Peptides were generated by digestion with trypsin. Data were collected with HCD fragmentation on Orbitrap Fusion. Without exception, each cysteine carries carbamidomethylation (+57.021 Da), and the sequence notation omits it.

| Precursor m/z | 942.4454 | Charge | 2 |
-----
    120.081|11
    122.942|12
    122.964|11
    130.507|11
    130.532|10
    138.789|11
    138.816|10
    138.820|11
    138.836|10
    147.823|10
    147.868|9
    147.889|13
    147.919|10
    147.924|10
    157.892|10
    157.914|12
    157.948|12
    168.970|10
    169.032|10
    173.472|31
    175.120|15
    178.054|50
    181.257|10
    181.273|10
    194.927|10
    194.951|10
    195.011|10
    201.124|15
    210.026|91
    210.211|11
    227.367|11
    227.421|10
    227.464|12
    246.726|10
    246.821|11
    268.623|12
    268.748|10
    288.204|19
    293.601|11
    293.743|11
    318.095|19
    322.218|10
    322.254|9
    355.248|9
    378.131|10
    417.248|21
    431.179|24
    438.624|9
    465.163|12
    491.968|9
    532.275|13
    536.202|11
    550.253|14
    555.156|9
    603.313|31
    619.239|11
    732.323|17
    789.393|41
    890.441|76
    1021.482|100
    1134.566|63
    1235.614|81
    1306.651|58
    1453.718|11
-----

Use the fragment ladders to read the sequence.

A neutral mass of 1882.876 Da follows from the precursor at m/z 942.4454 with charge 2+.

From the C-terminus, the y series, with water plus one proton (19.018) as its origin:
y1 175.120: +156.102 = R
y2 288.204: +113.084 = L/I
y3 417.248: +129.044 = E
y4 532.275: +115.027 = D
y5 603.313: +71.038 = A
y6 789.393: +186.080 = W
y7 890.441: +101.048 = T
y8 1021.482: +131.041 = M
y9 1134.566: +113.084 = L/I
y10 1235.614: +101.048 = T
y11 1306.651: +71.037 = A
y12 1453.718: +147.067 = F
Delta mass, final y ion to intact peptide (MH+): 430.17 = a stretch that the mass alone does not identify

Start at 1.007 (a proton) and follow the b series from the N-terminus:
b2 201.124: +200.117 = a gap that fits L/I + S, or T + V (order open)
b4 431.179: +230.055 = a gap consistent with D + D

That gives [gap 200.117][gap 230.055]FATLMTWADELR; these steps do not settle the rest. L = Leu or Ile.

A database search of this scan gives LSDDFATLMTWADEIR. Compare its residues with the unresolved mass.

200.117: LS, 200.116 by calculation
230.055: DD, 230.054 by calculation
Whole peptide: calculated 1882.877 Da, measured 1882.876.

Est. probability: 0.99
Peak identities:
120.081: imm F
175.120: y_1
201.124: b_2
288.204: y_2
318.095: internal SDD
378.131: internal DDF
417.248: y_3
431.179: b_4
465.163: internal SDDF
532.275: y_4
603.313: y_5
732.323: b_7-H2O
789.393: y_6
890.441: y_7
1021.482: y_8
1134.566: y_9
1235.614: y_10
1306.651: y_11
1453.718: y_12